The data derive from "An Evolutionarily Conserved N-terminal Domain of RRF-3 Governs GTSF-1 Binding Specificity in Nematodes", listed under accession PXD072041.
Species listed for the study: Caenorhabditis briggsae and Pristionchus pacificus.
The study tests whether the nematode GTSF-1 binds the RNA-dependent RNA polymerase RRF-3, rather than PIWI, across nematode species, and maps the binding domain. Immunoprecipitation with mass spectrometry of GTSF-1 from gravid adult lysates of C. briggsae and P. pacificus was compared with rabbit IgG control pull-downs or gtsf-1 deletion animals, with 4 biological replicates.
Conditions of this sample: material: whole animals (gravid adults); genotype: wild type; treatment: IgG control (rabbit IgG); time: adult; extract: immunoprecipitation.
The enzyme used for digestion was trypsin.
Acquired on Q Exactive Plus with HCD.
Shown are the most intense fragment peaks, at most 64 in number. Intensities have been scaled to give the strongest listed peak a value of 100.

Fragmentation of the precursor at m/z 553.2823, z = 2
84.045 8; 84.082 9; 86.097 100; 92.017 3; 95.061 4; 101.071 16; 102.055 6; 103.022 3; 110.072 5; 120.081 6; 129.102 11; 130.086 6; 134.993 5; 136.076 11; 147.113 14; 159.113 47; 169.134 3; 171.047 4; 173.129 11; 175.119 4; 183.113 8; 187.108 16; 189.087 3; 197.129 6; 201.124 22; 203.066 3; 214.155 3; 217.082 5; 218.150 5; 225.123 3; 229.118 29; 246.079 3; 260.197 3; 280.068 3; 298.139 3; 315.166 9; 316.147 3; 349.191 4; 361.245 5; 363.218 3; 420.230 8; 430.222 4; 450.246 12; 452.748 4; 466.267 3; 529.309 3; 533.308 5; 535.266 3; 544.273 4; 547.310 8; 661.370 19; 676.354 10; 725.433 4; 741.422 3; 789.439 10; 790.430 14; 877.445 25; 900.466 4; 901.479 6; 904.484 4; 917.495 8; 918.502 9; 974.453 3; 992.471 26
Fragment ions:
m/z 147.113: y1+ +K
m/z 218.150: y2+ +A
m/z 349.191: y3+ +M
m/z 420.230: y4+ +A
m/z 533.308: y5+ +I
m/z 661.370: y7+ +GA
m/z 877.445: y9+ +SE
m/z 992.471: y10+ +D
m/z 229.118: b2+ +ID
m/z 316.147: b3+ +S
m/z 129.102: y1-H2O+
m/z 130.086: y1-NH3+
m/z 430.222: y9-H2O++
m/z 974.453: y10-H2O+
m/z 298.139: b3-H2O+
m/z 201.124: a2+
m/z 544.273: precursor-H2O++
m/z 189.087: internal SE-CO
m/z 203.066: internal DS
m/z 217.082: internal SE
m/z 84.045: imm(E-H2O)
m/z 84.082: imm(K-NH3)
m/z 86.097: imm(L/I)
m/z 102.055: imm(E)
Possible identities:
1) IDSEGAIAMAK (prob. 99%)
Modifications: none; Theoretical neutral mass: 1104.5485 Da; Intensity explained: 53%; Cleavages seen: 9 of 10